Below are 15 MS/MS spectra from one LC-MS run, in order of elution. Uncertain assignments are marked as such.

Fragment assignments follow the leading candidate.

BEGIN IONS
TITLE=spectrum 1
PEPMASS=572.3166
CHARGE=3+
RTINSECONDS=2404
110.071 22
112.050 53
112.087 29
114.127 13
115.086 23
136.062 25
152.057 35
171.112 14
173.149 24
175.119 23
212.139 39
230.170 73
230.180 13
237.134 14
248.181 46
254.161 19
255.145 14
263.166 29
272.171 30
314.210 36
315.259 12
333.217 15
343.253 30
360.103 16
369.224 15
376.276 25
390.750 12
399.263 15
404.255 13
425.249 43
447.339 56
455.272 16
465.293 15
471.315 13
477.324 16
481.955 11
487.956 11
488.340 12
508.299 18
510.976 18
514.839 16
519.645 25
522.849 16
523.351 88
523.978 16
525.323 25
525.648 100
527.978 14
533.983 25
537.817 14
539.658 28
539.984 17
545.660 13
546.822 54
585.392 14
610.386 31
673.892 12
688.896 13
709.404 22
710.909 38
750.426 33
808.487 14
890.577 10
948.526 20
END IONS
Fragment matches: 175.12 (y1), 272.17 (y2), 525.32 (y4), 263.17 (y4^2), 343.25 (b1), 471.32 (b2), 314.21 (b3^2), 254.16 (y2-H2O), 255.15 (y2-NH3), 508.30 (y4-NH3), 610.39 (b3-NH3), 808.49 (b5-NH3), 404.26 (b5-H2O^2), 546.82 (b8-H3PO4^2), 315.26 (a1), 539.66 (precursor-H3PO4^3), 112.09 (imm(R-NH3)), 230.17 (intact tag)
Best match: [TMT6plex]-LQRPTPST[Phospho]PRPR (leaning); alternatively [TMT6plex]-LQRPT[Phospho]PSTPRPR (doubtful)

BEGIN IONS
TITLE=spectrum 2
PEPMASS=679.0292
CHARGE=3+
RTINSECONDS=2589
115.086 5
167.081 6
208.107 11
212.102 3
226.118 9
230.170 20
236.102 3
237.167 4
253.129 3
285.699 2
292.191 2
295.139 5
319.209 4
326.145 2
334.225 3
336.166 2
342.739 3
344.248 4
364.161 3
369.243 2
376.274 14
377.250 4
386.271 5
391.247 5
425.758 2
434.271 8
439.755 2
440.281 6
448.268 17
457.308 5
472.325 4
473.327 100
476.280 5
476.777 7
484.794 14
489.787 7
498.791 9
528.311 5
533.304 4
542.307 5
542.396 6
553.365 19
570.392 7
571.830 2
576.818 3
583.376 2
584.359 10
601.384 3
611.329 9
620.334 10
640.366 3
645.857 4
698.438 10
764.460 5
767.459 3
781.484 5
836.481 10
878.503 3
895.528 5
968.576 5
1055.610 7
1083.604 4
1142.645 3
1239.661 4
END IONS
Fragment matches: 376.27 (y1), 473.33 (y2), 237.17 (y2^2), 601.38 (y3), 698.44 (y4), 386.27 (b1), 457.31 (b2), 570.39 (b3), 285.70 (b3^2), 334.23 (b4^2), 781.48 (b5), 391.25 (b5^2), 895.53 (b6), 448.27 (b6^2), 498.79 (b7^2), 1083.60 (b8), 542.31 (b8^2), 583.38 (y3-H2O), 584.36 (y3-NH3), 767.46 (y5-H2O), 440.28 (b2-NH3), 553.37 (b3-NH3), 764.46 (b5-NH3), 878.50 (b6-NH3), 439.76 (b6-NH3^2), 489.79 (b7-H2O^2), 533.30 (b8-H2O^2), 576.82 (b9-H3PO4^2), 1239.66 (b10-H3PO4), 620.33 (b10-H3PO4^2), 542.40 (a3), 1055.61 (a8), 212.10 (int. PN), 226.12 (int. PQ), 326.15 (int. PNN), 230.17 (intact tag)
Best match: [TMT6plex]-RALPNNTSS[Phospho]SPQPK[TMT6plex] (tentative); alternatively [TMT6plex]-RALPNNTSSS[Phospho]PQPK[TMT6plex] (doubtful); alternatively [TMT6plex]-RALPNNTS[Phospho]SSPQPK[TMT6plex] (doubtful)

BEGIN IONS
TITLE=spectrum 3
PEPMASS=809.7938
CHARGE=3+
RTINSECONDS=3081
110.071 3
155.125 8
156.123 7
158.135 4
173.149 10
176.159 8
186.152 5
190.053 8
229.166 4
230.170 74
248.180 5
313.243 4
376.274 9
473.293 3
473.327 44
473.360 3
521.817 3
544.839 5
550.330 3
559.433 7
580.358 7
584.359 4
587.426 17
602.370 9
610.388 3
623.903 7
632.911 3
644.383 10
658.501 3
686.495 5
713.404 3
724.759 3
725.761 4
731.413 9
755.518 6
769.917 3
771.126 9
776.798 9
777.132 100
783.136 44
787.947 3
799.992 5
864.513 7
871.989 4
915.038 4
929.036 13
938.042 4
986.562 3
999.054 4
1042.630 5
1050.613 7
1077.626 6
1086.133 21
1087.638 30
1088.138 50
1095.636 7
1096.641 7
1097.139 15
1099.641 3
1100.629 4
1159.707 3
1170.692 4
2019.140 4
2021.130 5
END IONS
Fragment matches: 376.27 (y1), 473.33 (y2), 602.37 (y3), 731.41 (y4), 544.84 (y5^2), 1159.71 (y6), 580.36 (y6^2), 644.38 (y8^2), 787.95 (y11^2), 587.43 (b1), 686.50 (b2), 584.36 (y3-H2O), 713.40 (y4-H2O), 871.99 (y13-H3PO4^2), 755.52 (b3-H3PO4), 1042.63 (b6-H3PO4), 521.82 (b6-H3PO4^2), 1099.64 (b7-H3PO4), 550.33 (b7-H3PO4^2), 1170.69 (b8-H3PO4), 799.99 (b10-H3PO4^2), 864.51 (b11-H3PO4^2), 929.04 (b12-H3PO4^2), 559.43 (a1), 658.50 (a2), 777.13 (precursor-H3PO4^3), 230.17 (intact tag)
Best match: [TMT6plex]-K[TMT6plex]VS[Phospho]SAEGAAK[TMT6plex]EEPK[TMT6plex] (fairly confident); alternatively [TMT6plex]-K[TMT6plex]VSS[Phospho]AEGAAK[TMT6plex]EEPK[TMT6plex] (doubtful)
Modifications: a TMT 6/10/11-plex tag on the N-terminus, a TMT 6/10/11-plex tag on K1, phosphorylation on S3, a TMT 6/10/11-plex tag on K10 and a TMT 6/10/11-plex tag on K14
Monoisotopic mass: 2426.3593 Da

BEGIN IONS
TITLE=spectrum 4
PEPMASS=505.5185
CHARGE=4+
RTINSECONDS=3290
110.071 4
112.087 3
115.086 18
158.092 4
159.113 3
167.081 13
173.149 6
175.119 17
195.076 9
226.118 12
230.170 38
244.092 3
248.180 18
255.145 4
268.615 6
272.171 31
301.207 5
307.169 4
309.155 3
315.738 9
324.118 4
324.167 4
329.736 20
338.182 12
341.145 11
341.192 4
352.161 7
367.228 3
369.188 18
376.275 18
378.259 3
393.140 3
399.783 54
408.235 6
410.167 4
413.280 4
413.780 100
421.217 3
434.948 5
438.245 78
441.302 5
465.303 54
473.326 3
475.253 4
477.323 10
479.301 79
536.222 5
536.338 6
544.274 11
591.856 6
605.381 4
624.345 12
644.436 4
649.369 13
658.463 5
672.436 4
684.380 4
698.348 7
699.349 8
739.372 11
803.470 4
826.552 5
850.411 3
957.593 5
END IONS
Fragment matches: 175.12 (y1), 272.17 (y2), 536.22 (y4), 268.62 (y4^2), 301.21 (b1), 658.46 (b2), 329.74 (b2^2), 378.26 (b3^2), 826.55 (b4), 413.78 (b4^2), 957.59 (b5), 479.30 (b5^2), 591.86 (b7^2), 649.37 (b8^2), 158.09 (y1-NH3), 255.15 (y2-NH3), 341.19 (y3-H3PO4), 438.25 (y4-H3PO4), 624.35 (y6-H3PO4), 739.37 (y7-H3PO4), 226.12 (int. PQ), 244.09 (int. QD), 341.15 (int. PQD), 112.09 (imm(R-NH3)), 230.17 (intact tag)
Best match: [TMT6plex]-AK[TMT6plex]PAMPQDSVPS[Phospho]PR (confident)
Modifications: a TMT 6/10/11-plex tag on the N-terminus, a TMT 6/10/11-plex tag on K2 and phosphorylation on S12
Monoisotopic mass: 2018.0426 Da

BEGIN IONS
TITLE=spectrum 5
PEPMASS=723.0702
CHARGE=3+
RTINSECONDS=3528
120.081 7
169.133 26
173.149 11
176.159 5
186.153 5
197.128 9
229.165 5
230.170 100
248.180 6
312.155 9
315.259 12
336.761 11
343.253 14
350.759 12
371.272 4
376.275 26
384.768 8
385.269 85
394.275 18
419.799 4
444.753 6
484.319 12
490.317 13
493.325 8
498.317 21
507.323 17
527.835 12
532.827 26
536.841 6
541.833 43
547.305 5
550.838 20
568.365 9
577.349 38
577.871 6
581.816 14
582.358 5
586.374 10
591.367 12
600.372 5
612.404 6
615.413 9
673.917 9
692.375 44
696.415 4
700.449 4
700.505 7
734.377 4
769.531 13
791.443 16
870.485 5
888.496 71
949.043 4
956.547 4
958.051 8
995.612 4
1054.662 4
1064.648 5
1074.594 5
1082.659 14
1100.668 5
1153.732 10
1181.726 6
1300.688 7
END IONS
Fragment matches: 376.28 (y1), 490.32 (y2), 577.35 (y3), 692.38 (y4), 791.44 (y5), 888.50 (y6), 444.75 (y6^2), 1074.59 (y8), 1300.69 (y10), 343.25 (b1), 700.51 (b2), 350.76 (b2^2), 547.31 (b5^2), 870.49 (y6-H2O), 769.53 (b3-H3PO4), 385.27 (b3-H3PO4^2), 498.32 (b5-H3PO4^2), 1082.66 (b6-H3PO4), 541.83 (b6-H3PO4^2), 581.82 (b6-H2O^2), 1181.73 (b7-H3PO4), 591.37 (b7-H3PO4^2), 315.26 (a1), 169.13 (int. VP-CO), 197.13 (int. VP), 312.16 (int. PVD), 230.17 (intact tag)
Best match: [TMT6plex]-IK[TMT6plex]S[Phospho]PESVPVDSNK[TMT6plex] (confident)
Modifications: a TMT 6/10/11-plex tag on the N-terminus, a TMT 6/10/11-plex tag on K2, phosphorylation on S3 and a TMT 6/10/11-plex tag on K13
Monoisotopic mass: 2166.1906 Da

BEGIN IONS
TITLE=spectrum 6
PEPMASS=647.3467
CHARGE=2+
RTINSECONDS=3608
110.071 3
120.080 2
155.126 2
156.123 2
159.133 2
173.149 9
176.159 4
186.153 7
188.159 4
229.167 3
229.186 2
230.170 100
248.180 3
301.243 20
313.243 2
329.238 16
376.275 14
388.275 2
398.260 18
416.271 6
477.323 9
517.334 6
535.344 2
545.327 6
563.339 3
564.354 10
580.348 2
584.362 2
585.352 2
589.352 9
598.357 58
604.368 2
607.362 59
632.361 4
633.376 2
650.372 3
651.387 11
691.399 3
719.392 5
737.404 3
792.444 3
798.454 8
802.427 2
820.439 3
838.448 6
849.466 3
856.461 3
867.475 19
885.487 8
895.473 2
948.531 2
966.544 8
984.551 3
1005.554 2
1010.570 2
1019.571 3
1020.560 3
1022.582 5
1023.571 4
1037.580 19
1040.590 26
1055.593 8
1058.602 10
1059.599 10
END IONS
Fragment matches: 376.28 (y1), 477.32 (y2), 564.35 (y3), 651.39 (y4), 798.45 (y5), 329.24 (b1), 633.38 (y4-H2O), 867.48 (y6-H3PO4), 398.26 (b2-H3PO4), 545.33 (b3-H3PO4), 632.36 (b4-H3PO4), 719.39 (b5-H3PO4), 820.44 (b6-H3PO4), 301.24 (a1), 598.36 (precursor-H3PO4^2), 120.08 (imm(F)), 230.17 (intact tag)
Best match: [TMT6plex]-VS[Phospho]FSSTK[TMT6plex] (fairly confident)
Modifications: a TMT 6/10/11-plex tag on the N-terminus, phosphorylation on S2 and a TMT 6/10/11-plex tag on K7
Monoisotopic mass: 1292.6783 Da

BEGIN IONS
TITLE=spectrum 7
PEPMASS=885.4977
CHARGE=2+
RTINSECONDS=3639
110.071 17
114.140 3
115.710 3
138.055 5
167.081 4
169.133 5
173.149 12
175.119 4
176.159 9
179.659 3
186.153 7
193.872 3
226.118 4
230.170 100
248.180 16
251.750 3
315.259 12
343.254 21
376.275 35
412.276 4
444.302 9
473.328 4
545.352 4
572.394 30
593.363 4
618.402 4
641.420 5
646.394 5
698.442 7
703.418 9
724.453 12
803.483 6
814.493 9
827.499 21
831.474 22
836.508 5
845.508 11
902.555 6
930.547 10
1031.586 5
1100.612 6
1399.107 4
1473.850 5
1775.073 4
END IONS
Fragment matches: 376.28 (y1), 572.39 (y3), 343.25 (b1), 444.30 (b2), 545.35 (b3), 646.39 (b4), 703.42 (b5), 831.47 (b6), 930.55 (b7), 1031.59 (b8), 641.42 (y4-H3PO4), 1100.61 (b9-H3PO4), 315.26 (a1), 618.40 (a4), 803.48 (a6), 836.51 (precursor-H3PO4^2), 230.17 (intact tag)
Best match: [TMT6plex]-LTTTGQVTS[Phospho]PVK[TMT6plex] (confident)
Modifications: a TMT 6/10/11-plex tag on the N-terminus, phosphorylation on S9 and a TMT 6/10/11-plex tag on K12
Monoisotopic mass: 1768.9742 Da

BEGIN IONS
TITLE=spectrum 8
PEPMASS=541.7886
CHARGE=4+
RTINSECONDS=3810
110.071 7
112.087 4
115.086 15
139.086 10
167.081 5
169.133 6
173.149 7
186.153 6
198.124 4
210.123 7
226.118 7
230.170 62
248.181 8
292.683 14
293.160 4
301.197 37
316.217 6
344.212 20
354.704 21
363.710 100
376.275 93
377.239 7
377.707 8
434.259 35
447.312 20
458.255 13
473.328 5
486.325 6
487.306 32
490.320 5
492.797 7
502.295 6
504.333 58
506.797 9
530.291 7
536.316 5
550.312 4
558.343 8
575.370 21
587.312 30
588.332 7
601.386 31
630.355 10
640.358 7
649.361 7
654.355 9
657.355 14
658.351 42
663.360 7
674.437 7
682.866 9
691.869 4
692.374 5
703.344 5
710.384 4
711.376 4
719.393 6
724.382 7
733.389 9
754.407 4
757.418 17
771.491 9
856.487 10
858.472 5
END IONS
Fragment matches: 376.28 (y1), 504.33 (y2), 601.39 (y3), 301.20 (y3^2), 344.21 (b1), 530.29 (b2), 587.31 (b3), 658.35 (b4), 757.42 (b5), 856.49 (b6), 506.80 (b7^2), 703.34 (b10^2), 486.33 (y2-H2O), 487.31 (y2-NH3), 292.68 (y3-NH3^2), 654.36 (b10-H3PO4^2), 682.87 (b11-H3PO4^2), 733.39 (b12-H3PO4^2), 316.22 (a1), 502.30 (a2), 630.36 (a4), 198.12 (int. PQ-CO), 226.12 (int. PQ), 112.09 (imm(R-NH3)), 230.17 (intact tag)
Best match: [TMT6plex]-NWGAVVRS[Phospho]PEGTPQK[TMT6plex] (fairly confident); alternatively [TMT6plex]-NWGAVVRSPEGT[Phospho]PQK[TMT6plex] (doubtful)
Modifications: a TMT 6/10/11-plex tag on the N-terminus, phosphorylation on S8 and a TMT 6/10/11-plex tag on K15
Monoisotopic mass: 2163.1243 Da

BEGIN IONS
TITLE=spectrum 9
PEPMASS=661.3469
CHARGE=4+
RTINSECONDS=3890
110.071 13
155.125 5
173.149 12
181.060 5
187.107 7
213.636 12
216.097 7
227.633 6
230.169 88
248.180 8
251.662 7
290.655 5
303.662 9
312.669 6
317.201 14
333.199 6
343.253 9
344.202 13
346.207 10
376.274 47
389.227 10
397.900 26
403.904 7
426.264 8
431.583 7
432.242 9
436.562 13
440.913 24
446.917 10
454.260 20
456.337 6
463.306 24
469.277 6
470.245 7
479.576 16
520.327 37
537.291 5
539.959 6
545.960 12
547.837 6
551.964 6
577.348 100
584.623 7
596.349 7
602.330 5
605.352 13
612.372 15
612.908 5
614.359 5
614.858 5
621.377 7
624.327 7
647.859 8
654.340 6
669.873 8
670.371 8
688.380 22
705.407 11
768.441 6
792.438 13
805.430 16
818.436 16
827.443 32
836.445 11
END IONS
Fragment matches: 376.27 (y1), 463.31 (y2), 520.33 (y3), 577.35 (y4), 705.41 (y5), 792.44 (y6), 317.20 (b1), 454.26 (b2), 227.63 (b2^2), 654.34 (b7^2), 436.56 (b7^3), 479.58 (b8^3), 584.62 (b11^3), 251.66 (y3-H2O^2), 688.38 (y5-NH3), 344.20 (y5-H2O^2), 537.29 (b3-H3PO4), 624.33 (b4-H3PO4), 312.67 (b4-H3PO4^2), 547.84 (b6-H3PO4^2), 605.35 (b7-H3PO4^2), 669.87 (b8-H3PO4^2), 827.44 (b11-H3PO4^2), 426.26 (a2), 187.11 (int. VS), 216.10 (int. SQ), 602.33 (int. K[TMT6plex]DE), 110.07 (imm(H)), 230.17 (intact tag), 670.37 (b8-H3PO4^2 isotope)
Best match: [TMT6plex]-SHT[Phospho]SLK[TMT6plex]DELSDVSQGGSK[TMT6plex] (leaning); alternatively [TMT6plex]-SHTS[Phospho]LK[TMT6plex]DELSDVSQGGSK[TMT6plex] (doubtful)

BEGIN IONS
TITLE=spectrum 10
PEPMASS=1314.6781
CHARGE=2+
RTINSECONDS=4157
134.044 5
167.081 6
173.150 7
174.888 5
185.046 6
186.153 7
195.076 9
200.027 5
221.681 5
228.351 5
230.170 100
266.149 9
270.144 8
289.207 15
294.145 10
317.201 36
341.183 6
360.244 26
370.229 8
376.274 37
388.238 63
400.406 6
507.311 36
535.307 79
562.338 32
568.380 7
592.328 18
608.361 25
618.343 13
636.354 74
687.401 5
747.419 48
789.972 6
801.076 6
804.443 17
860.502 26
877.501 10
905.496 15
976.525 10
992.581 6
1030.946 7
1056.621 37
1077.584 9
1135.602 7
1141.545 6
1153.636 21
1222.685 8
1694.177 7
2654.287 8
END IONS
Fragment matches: 376.27 (y1), 562.34 (y3), 747.42 (y5), 860.50 (y6), 1056.62 (y8), 317.20 (b1), 388.24 (b2), 535.31 (b3), 636.35 (b4), 804.44 (b6), 905.50 (b7), 976.53 (b8), 1077.58 (b9), 1222.69 (y10-H3PO4), 370.23 (b2-H2O), 618.34 (b4-H2O), 289.21 (a1), 360.24 (a2), 507.31 (a3), 608.36 (a4), 877.50 (a7), 270.14 (int. TPA), 341.18 (int. PATA), 230.17 (intact tag)
Best match: [TMT6plex]-SAFTPATATGSSPS[Phospho]PVLGQGEK[TMT6plex] (tentative); alternatively [TMT6plex]-SAFTPATATGSS[Phospho]PSPVLGQGEK[TMT6plex] (doubtful); alternatively [TMT6plex]-SAFTPATATGS[Phospho]SPSPVLGQGEK[TMT6plex] (doubtful)

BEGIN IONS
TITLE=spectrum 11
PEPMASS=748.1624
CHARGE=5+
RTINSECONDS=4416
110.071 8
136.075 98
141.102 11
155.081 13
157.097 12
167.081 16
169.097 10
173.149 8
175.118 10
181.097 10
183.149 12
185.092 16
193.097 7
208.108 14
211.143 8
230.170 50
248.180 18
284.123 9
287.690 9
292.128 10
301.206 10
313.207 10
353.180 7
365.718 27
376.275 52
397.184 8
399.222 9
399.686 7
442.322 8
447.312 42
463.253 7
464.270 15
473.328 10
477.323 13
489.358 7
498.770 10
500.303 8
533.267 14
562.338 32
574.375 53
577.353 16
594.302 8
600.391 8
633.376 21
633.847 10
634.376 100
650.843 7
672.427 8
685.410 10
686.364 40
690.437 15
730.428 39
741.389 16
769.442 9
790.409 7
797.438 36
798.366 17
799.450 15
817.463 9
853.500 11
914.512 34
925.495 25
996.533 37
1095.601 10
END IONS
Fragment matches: 376.28 (y1), 447.31 (y2), 562.34 (y3), 633.38 (y4), 730.43 (y5), 365.72 (y5^2), 817.46 (y6), 914.51 (y7), 633.85 (y11^2), 301.21 (b1), 464.27 (b2), 577.35 (b3), 634.38 (b4), 797.44 (b5), 925.50 (b6), 996.53 (b7), 1095.60 (b8), 799.45 (y6-H2O), 769.44 (a5), 141.10 (int. PA-CO), 155.08 (int. PG), 157.10 (int. PS-CO), 167.08 (int. PS-H2O), 169.10 (int. PA), 185.09 (int. PS), 284.12 (int. PAD), 292.13 (int. YQ), 353.18 (int. PPGT), 136.08 (imm(Y)), 230.17 (intact tag)
Best match: [TMT6plex]-AYLGYQAVPSGSSGSLSTSSSSS[Phospho]PPGTPSPADAK[TMT6plex] (doubtful); alternatively [TMT6plex]-AYLGYQAVPS[Phospho]GSSGSLSTSSSSSPPGTPSPADAK[TMT6plex] (doubtful); alternatively [TMT6plex]-AYLGYQAVPSGS[Phospho]SGSLSTSSSSSPPGTPSPADAK[TMT6plex] (doubtful); alternatively [TMT6plex]-AYLGYQAVPSGSSGS[Phospho]LSTSSSSSPPGTPSPADAK[TMT6plex] (doubtful)

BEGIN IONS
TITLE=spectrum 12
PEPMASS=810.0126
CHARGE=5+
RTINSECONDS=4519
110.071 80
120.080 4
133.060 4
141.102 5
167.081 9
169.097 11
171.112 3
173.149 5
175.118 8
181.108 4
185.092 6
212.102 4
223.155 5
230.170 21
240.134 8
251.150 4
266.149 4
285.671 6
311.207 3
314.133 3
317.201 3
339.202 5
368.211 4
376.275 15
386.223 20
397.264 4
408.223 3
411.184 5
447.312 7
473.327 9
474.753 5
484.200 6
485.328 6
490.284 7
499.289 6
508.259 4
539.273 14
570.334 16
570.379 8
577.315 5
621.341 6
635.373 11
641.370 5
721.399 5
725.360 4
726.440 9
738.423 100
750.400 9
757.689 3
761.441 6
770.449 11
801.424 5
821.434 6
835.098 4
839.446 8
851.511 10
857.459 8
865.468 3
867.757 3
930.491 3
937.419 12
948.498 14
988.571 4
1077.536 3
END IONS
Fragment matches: 175.12 (y1), 570.33 (y6), 285.67 (y6^2), 641.37 (y7), 738.42 (y8), 851.51 (y9), 988.57 (y10), 317.20 (b1), 484.20 (b2), 937.42 (b6), 721.40 (y8-NH3), 386.22 (b2-H3PO4), 839.45 (b6-H3PO4), 865.47 (b11-H3PO4^2), 141.10 (int. PA-CO), 169.10 (int. PA), 171.11 (int. AV), 223.16 (int. HL-CO), 240.13 (int. APA), 251.15 (int. HL), 266.15 (int. PAP), 339.20 (int. PQL), 408.22 (int. PAPAA), 110.07 (imm(H)), 230.17 (intact tag)
Best match: [TMT6plex]-SS[Phospho]PQLDPLRK[TMT6plex]S[Phospho]PTM[Oxidation]EQAVQTASAHLPAPAAVGR (leaning); alternatively [TMT6plex]-SS[Phospho]PQLDPLRK[TMT6plex]SPTM[Oxidation]EQAVQTAS[Phospho]AHLPAPAAVGR (doubtful)

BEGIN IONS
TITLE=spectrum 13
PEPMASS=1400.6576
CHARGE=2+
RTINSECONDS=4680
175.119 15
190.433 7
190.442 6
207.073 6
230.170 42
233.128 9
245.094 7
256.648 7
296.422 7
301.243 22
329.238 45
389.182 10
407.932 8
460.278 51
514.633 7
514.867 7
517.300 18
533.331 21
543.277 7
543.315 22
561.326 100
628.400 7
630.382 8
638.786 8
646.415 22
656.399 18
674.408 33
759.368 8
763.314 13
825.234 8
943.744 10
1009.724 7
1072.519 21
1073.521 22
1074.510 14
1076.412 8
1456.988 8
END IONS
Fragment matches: 175.12 (y1), 763.31 (y7), 1072.52 (y10), 329.24 (b1), 460.28 (b2), 561.33 (b3), 674.41 (b4), 543.32 (b3-H2O), 656.40 (b4-H2O), 301.24 (a1), 533.33 (a3), 646.42 (a4), 245.09 (int. PM[Oxidation]), 389.18 (int. PYQ), 230.17 (intact tag), 1073.52 (y10 isotope)
Best match: [TMT6plex]-VMTIPYQPM[Oxidation]PASS[Phospho]PVIC[Carbamidomethyl]AGGQDR (leaning); alternatively [TMT6plex]-VMTIPYQPM[Oxidation]PAS[Phospho]SPVIC[Carbamidomethyl]AGGQDR (doubtful); alternatively [TMT6plex]-VMTIPY[Phospho]QPM[Oxidation]PASSPVIC[Carbamidomethyl]AGGQDR (doubtful)

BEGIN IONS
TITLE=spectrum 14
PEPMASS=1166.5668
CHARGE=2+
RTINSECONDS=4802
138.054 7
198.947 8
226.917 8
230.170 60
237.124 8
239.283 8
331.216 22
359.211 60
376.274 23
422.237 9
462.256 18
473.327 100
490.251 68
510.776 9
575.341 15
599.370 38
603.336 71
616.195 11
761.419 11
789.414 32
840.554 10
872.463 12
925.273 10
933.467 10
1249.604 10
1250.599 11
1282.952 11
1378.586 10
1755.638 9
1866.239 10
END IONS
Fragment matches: 376.27 (y1), 473.33 (y2), 359.21 (b1), 490.25 (b2), 603.34 (b3), 789.41 (b4), 933.47 (b6), 1249.60 (b9), 599.37 (y4-H3PO4), 872.46 (y7-H3PO4), 331.22 (a1), 462.26 (a2), 575.34 (a3), 761.42 (a4), 230.17 (intact tag), 1250.60 (b9 isotope)
Best match: [TMT6plex]-EMLWGSSTQLASDGS[Phospho]PK[TMT6plex] (confident)
Modifications: a TMT 6/10/11-plex tag on the N-terminus, phosphorylation on S15 and a TMT 6/10/11-plex tag on K17
Monoisotopic mass: 2331.1224 Da

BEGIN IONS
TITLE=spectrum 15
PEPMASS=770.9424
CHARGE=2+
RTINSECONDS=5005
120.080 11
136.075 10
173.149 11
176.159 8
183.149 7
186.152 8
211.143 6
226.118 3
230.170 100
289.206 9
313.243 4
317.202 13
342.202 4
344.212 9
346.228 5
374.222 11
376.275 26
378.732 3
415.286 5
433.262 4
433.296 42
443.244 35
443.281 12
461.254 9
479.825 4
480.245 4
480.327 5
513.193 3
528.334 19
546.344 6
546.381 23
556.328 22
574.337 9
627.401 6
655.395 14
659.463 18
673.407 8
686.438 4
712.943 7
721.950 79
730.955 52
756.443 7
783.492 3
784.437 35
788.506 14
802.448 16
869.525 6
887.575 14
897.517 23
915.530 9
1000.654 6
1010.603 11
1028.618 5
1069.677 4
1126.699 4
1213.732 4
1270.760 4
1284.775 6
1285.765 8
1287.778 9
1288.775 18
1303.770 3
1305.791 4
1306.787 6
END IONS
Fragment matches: 376.28 (y1), 433.30 (y2), 546.38 (y3), 659.46 (y4), 887.58 (y6), 317.20 (b1), 374.22 (b2), 415.29 (y2-H2O), 1069.68 (y8-H3PO4), 1126.70 (y9-H3PO4), 556.33 (b4-H3PO4), 784.44 (b6-H3PO4), 897.52 (b7-H3PO4), 1010.60 (b8-H3PO4), 289.21 (a1), 346.23 (a2), 721.95 (precursor-H3PO4^2), 342.20 (int. DII), 230.17 (intact tag)
Best match: [TMT6plex]-SGLS[Phospho]DIILGK[TMT6plex] (fairly confident); alternatively [TMT6plex]-SGS[Phospho]LDIILGK[TMT6plex] (doubtful)
Modifications: a TMT 6/10/11-plex tag on the N-terminus, phosphorylation on S4 and a TMT 6/10/11-plex tag on K10
Monoisotopic mass: 1539.8679 Da

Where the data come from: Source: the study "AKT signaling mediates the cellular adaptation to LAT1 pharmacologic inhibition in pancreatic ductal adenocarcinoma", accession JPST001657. Sampled organism(s): Homo sapiens. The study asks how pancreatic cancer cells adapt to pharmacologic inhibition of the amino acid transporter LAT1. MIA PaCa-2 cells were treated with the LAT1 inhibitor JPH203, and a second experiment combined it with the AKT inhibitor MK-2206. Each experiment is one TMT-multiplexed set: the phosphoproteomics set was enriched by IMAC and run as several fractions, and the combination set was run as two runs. Digestion of the proteins employed trypsin. Instrument used: Q Exactive.